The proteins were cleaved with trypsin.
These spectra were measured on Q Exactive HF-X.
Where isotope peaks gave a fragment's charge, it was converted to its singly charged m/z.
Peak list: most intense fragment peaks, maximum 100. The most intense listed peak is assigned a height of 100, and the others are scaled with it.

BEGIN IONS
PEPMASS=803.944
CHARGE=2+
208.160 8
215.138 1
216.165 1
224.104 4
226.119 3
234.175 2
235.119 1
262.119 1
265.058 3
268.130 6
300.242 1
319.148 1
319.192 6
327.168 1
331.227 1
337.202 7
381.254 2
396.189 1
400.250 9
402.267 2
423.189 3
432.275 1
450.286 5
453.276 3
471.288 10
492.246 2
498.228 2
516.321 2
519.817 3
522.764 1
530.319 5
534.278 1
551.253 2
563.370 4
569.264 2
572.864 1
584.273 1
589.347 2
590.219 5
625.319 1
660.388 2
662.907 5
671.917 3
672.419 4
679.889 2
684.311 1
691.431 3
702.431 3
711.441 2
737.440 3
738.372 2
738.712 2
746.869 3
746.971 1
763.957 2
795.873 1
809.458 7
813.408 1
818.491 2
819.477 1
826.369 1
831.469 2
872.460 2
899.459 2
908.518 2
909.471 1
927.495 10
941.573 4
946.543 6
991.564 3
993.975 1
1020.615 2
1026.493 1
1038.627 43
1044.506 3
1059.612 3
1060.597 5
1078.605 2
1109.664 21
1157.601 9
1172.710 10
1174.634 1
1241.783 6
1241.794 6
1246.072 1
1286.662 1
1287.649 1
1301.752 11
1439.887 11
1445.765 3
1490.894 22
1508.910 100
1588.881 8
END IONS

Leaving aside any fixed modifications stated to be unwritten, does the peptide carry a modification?
Yes, modified as follows: phosphorylation on S1, a SILAC label on K4 and a SILAC label on K14.

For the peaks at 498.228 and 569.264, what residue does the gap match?
The spacing comes out at 71.036. That corresponds to alanine (A), residue mass 71.037.

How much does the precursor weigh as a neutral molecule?
1605.873 Da [(m/z − 1.00728) × 2].

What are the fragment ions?
y2 +GK(+4) at 208.160; y3 +E at 337.202; y4 +I at 450.286; y5 +L at 563.370; y6 +Q at 691.431; y8 +HL at 941.573; y8++ at 471.288; y9 +P at 1038.627; y9++ at 519.817; y10 +A at 1109.664; y11 +K(+4) at 1241.783; y12++ +T at 671.917; y13 +P at 1439.887; b2 +S(ph)P at 265.058; b4 +TK(+4) at 498.228; b5 +A at 569.264; b9++ at 522.764; b10 +L at 1157.601; y3-H2O at 319.192; y4-H2O at 432.275; y9-H2O at 1020.615; y12-H2O++ at 662.907; y13-H2O++ at 711.441; b3-H3PO4 at 268.130; b4-H3PO4 at 400.250; b5-H2O at 551.253; b8-H3PO4 at 818.491; b9-H3PO4 at 946.543; b10-H3PO4++ at 530.319; b11-H3PO4 at 1172.710; b12-H3PO4 at 1301.752; b13-H3PO4++ at 679.889; internal TK(+4)-H2O at 216.165; internal TK(+4) at 234.175; internal PH at 235.119; internal PTK(+4) at 331.227; internal PTK(+4)A at 402.267; internal PHLQL at 589.347; internal PHLQLI at 702.431; y12++ M+1 at 672.419

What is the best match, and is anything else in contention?
S(ph)PTK(+4)APHLQLIEGK(+4)
Chance of being right: 98%

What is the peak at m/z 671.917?
Identity of m/z 671.917: y12++ - the last 12 residues (TKAPHLQLIEGK), charge 2+.

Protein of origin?
Band 4.1-like protein 2 (EPB41L2, O43491), residues 598 to 611.